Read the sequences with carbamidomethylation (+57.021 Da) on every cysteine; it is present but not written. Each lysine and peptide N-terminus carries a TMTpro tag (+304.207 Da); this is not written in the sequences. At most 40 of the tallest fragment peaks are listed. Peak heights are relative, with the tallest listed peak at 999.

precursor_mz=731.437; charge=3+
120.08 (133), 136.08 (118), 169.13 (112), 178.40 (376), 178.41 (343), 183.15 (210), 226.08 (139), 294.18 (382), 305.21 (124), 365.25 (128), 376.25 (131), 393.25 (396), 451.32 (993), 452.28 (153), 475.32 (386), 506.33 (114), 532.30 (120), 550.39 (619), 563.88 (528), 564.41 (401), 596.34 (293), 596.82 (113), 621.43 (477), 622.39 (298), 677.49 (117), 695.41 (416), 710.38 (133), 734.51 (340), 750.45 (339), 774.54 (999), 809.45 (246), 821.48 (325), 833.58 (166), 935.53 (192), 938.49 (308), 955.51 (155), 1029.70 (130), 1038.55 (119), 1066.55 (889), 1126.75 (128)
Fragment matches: {"451.32": "y1", "550.39": "y2", "621.43": "y3", "734.51": "y4", "833.58": "y5", "1029.70": "y7", "1126.75": "y8", "563.88": "y8(2+)", "452.28": "b1", "596.34": "b3", "695.41": "b4", "809.45": "b5", "938.49": "b6", "1066.55": "b7", "1038.55": "a7", "294.18": "internal PPV", "393.25": "internal PPVV", "506.33": "internal PPVVL", "120.08": "immonium F", "305.21": "tag ion"}
Best match: FSGVNEQPPVVLAVK (confidence 0.99)
Modified residues: only the fixed ones
Calculated monoisotopic mass: 2191.2862 Da
Backbone bonds with an ion: 12 of 14
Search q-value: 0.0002
Taxon: Homo sapiens
Neutral mass: 2191.289 Da
Order not shown by the fragments: S2-G3, P9-V10

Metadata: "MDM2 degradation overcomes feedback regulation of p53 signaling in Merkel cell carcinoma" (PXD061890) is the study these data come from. Organism: Homo sapiens. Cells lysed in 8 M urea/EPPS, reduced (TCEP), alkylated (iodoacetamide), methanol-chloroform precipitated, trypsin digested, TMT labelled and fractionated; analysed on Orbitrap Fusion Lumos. The enzyme used for digestion was trypsin. The fragmentation method was HCD, and the measurements were made on Orbitrap Fusion Lumos.